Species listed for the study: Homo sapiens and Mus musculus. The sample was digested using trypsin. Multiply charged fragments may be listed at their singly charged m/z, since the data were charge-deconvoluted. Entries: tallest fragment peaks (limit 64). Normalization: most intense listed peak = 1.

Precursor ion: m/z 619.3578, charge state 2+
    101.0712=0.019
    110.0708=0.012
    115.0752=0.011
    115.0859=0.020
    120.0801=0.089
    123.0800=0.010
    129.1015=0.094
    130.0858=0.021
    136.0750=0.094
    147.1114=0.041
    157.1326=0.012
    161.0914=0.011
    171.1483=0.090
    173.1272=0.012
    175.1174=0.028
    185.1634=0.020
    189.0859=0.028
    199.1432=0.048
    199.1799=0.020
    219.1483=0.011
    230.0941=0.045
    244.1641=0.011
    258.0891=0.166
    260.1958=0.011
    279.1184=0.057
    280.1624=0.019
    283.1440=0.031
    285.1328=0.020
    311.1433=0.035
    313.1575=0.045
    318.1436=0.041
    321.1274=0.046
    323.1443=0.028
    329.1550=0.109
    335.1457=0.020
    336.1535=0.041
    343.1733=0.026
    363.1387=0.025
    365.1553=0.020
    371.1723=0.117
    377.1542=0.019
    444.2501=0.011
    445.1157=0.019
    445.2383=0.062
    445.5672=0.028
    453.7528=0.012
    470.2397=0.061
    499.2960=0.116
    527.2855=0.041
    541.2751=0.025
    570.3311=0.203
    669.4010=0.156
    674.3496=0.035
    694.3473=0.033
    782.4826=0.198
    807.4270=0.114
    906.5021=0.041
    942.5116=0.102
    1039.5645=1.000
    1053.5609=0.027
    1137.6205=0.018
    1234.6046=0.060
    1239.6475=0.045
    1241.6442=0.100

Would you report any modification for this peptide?
Yes, it carries carbamidomethylation on C4.

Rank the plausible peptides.
VVPC[+57.0215]LVAPVAGR
Reliability: 0.99

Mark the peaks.
175.1174 = y1 | 499.2960 = y5 | 570.3311 = y6 | 669.4010 = y7 | 782.4826 = y8 | 942.5116 = y9 | 1039.5645 = y10 | 199.1432 = b2 | 171.1483 = a2 | 230.0941 = internal PC[+57.0215]-CO | 258.0891 = internal PC[+57.0215] | 371.1723 = internal PC[+57.0215]L | 470.2397 = internal VPC[+57.0215]L | 541.2751 = internal PC[+57.0215]LVA

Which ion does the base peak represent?
m/z 1039.5645 is identified as y10, representing the last 10 residues (PCLVAPVAGR), charge 1+.

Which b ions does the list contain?
b2.